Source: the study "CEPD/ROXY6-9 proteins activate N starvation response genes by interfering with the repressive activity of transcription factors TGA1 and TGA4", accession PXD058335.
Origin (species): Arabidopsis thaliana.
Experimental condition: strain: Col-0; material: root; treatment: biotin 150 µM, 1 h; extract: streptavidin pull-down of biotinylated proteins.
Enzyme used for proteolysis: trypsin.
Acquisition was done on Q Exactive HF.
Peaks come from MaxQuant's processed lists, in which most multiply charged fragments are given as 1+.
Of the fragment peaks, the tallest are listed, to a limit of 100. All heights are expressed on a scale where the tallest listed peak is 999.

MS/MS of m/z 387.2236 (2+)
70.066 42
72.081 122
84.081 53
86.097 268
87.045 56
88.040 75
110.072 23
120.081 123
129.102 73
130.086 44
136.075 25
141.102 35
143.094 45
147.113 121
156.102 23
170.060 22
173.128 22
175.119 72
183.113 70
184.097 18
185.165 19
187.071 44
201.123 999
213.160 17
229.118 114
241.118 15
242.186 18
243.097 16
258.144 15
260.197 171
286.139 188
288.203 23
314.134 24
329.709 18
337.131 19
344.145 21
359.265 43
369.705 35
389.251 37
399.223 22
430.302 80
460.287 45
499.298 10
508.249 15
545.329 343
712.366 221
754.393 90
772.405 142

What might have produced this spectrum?
1. DLDAVLK (99%)

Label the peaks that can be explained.
72.081 (immonium V), 84.081 (immonium K-NH3), 86.097 (immonium L/I), 88.040 (a1), 129.102 (y1-H2O), 130.086 (y1-NH3), 147.113 (y1), 185.165 (internal VL-CO), 187.071 (internal DA), 201.123 (a2), 213.160 (internal VL), 229.118 (b2), 242.186 (y2-H2O), 260.197 (y2), 286.139 (internal DAV), 329.709 (y6++), 344.145 (b3), 359.265 (y3), 399.223 (internal LDAV), 430.302 (y4), 545.329 (y5)

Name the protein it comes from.
Serine/threonine-protein kinase TOUSLED (TOUSLED, Q39238), residues 498 to 504; number of other genes with the same peptide: 1.

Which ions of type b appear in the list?
b2 and b3.

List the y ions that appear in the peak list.
y1, y2, y3, y4, y5 and y6.